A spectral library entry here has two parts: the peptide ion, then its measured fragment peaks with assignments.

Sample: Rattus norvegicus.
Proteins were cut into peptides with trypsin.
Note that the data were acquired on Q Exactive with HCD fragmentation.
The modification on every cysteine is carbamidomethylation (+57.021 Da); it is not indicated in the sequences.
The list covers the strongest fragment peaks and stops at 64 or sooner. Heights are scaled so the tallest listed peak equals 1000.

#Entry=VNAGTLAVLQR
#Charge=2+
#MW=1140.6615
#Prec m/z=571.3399
#mz	int	Ion
928.557	1000	y9+
857.519	933	y8+
214.119	896	b2+
586.367	768	y5+
175.119	734	y1+
699.450	606	y6+
345.218	473
515.330	352	y4+
169.097	314
800.501	305	y7+
197.093	293	b2-NH3+
416.262	248	y3+
186.087	221	internal NA
158.092	204	y1-NH3+
1042.605	188	y10+
186.124	187	a2+
298.141	183
554.293	178
285.156	164	b3+
173.129	152
718.330	132
147.113	130
397.208	117
839.506	115	b9+
910.539	109	y9-H2O+
201.124	108
789.377	95
141.102	95
303.177	92	y2+
240.134	91
159.092	88
553.306	86
1053.562	85
490.225	83
1043.590	80
408.189	80
258.146	79
354.168	78
199.181	73
328.197	72
309.118	72
169.134	69
603.315	68
227.103	67
326.143	66
493.282	64
399.235	64	y3-NH3+
380.194	63
297.155	63
254.151	61
653.254	61
171.113	60	internal AV
644.349	60
286.151	59	y2-NH3+
344.155	59	internal NAGT
268.130	58	b3-NH3+
1025.575	58	y10-NH3+
426.196	56	b5-NH3+
157.132	56
173.092	56
425.210	55	b5-H2O+
243.110	55	internal NAG
325.151	54	b4-NH3+
369.218	53
Reliability: 99%

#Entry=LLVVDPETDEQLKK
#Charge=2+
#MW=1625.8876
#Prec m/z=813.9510
#mz	int	Ion
553.345	1000
227.176	433	b2+
1087.563	364	y9+
1099.553	251
1170.591	197
199.181	197	a2+
753.461	192
187.144	180
326.244	159	b3+
984.529	157
1202.585	155	y10+
824.498	122
1301.665	118	y11+
652.413	115
244.093	106
1413.668	103
215.139	84
175.119	73
329.185	63
185.165	63
1299.634	62
314.171	62	internal VVD
213.160	57
1400.711	57	y12+
456.292	50
536.318	48
458.227	48
315.133	47
1069.484	43
1136.528	42
958.388	42
235.145	39
430.153	39
226.082	35
171.150	33
544.284	33	y9++
378.166	32
645.389	32	y5+
644.286	30
300.809	30
216.098	28
673.328	27
199.145	26
540.340	25	b5+
940.406	24
1068.473	24
493.309	24
511.250	23
281.222	22
941.431	22
1349.663	21
843.332	21
626.282	21
1255.573	21
1364.648	21
288.202	20
861.470	20	y7+
1057.475	20
1537.737	19
1087.299	19
1079.501	19
1281.636	19
990.512	19	y8+
228.136	19
Reliability: 99%

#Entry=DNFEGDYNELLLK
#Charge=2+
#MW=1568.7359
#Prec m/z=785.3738
#mz	int	Ion
230.077	1000	b2+
1064.562	660	y9+
1193.606	327	y10+
332.124	215
622.319	212
197.129	197
277.118	197	internal FE
169.134	191
185.056	177
249.124	169	internal FE-CO
892.513	166	y7+
147.113	154	y1+
212.067	147	b2-H2O+
377.146	143	b3+
373.281	139	y3+
260.197	138	y2+
213.050	123	b2-NH3+
486.367	111	y4+
949.457	103
202.082	102	a2+
157.133	101
1340.674	100	y11+
819.414	95
360.117	93	b3-NH3+
185.129	91
1007.539	90	y8+
1077.532	90
729.455	89	y6+
1076.513	81
1175.600	79	y10-H2O+
314.114	77
1086.496	77
948.463	77
461.169	75
232.141	74
195.041	74
175.119	66
854.406	65
310.214	64
181.097	63
227.103	59
209.092	59
349.152	55	a3+
357.176	55	internal NEL
1273.572	53
604.314	53
615.406	52	y5+
199.108	51
910.947	50
692.289	48
199.181	48	internal LL-CO
1190.595	48
1176.579	47	y10-NH3+
1395.692	47
805.371	46
1163.619	45
489.160	45	b4-NH3+
1162.600	44
906.500	44
690.236	44
1189.586	44
227.176	43	internal LL
922.433	43
239.113	43
Reliability: 99%

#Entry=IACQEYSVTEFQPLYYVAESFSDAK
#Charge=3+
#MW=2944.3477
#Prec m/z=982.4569
#mz	int	Ion
1489.721	1000	y13+
854.387	762	y8+
1116.519	700	y10+
953.456	546	y9+
1279.585	521	y11+
211.144	471	internal PL
183.149	442	internal PL-CO
654.311	364	y6+
783.351	309	y7+
276.134	303	internal FQ
1452.616	284
374.208	273	internal PLY
765.326	265	b6+
1045.591	222
1305.540	200
951.422	194	b8+
420.210	185	y4+
1565.696	168
399.186	165
602.258	164	b5+
218.151	163	y2+
1181.510	158	b10+
231.095	152	internal TE
933.412	148	b8-H2O+
567.278	141	y5+
289.096	138	internal CQ
1289.679	137
418.140	137	internal CQE
537.271	133	internal PLYY
1456.641	131	b12+
1034.456	129	b9-H2O+
770.350	117
1288.678	116
1163.501	116	b10-H2O+
1392.658	113	y12+
197.129	113
636.343	110	internal PLYYV
1044.598	107
259.109	105
834.347	103	b7-H2O+
852.349	102	b7+
1190.519	100
1160.637	98
489.171	97
517.734	95
165.103	94
282.109	92
1052.476	92	b9+
509.279	90
652.222	90
333.176	89	y3+
1159.623	89
327.133	88	internal YY
745.362	87	y13++
299.138	86	internal YY-CO
169.133	82
213.087	81	internal TE-H2O
1304.530	80
1451.593	78
435.237	78
175.120	78
581.196	77
345.158	77	b3+
147.113	75	y1+
Reliability: 99%